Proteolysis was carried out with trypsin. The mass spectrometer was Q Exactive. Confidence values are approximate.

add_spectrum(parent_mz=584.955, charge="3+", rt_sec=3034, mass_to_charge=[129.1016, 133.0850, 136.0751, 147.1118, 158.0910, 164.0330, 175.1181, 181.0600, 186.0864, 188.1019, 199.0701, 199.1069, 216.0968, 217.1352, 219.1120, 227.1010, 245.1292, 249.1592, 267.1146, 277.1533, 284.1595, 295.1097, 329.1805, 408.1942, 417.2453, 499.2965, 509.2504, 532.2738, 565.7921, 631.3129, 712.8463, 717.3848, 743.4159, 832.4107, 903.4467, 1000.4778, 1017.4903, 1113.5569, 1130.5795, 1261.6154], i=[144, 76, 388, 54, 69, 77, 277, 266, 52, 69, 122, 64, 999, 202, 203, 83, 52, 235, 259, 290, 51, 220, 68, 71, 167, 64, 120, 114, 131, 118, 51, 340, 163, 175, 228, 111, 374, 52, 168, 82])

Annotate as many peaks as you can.
136.0751 immonium Y, 158.0910 y1-17, 175.1181 y1, 186.0864 internal-NA, 188.1019 a2, 199.0701 b2-17, 216.0968 b2, 217.1352 internal-MI-28, 245.1292 internal-MI, 249.1592 internal-IY-28, 267.1146 internal-YM-28, 277.1533 internal-IY, 295.1097 internal-YM, 329.1805 b3, 408.1942 y7-17(2+), 417.2453 y3, 509.2504 y9(2+), 532.2738 y4, 565.7921 y10(2+), 631.3129 y11(2+), 712.8463 y12(2+), 717.3848 y6, 832.4107 y7, 903.4467 y8, 1017.4903 y9, 1113.5569 y10-17, 1130.5795 y10, 1261.6154 y11

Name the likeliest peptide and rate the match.
SQIYMINADGKDLER (confidence 0.99)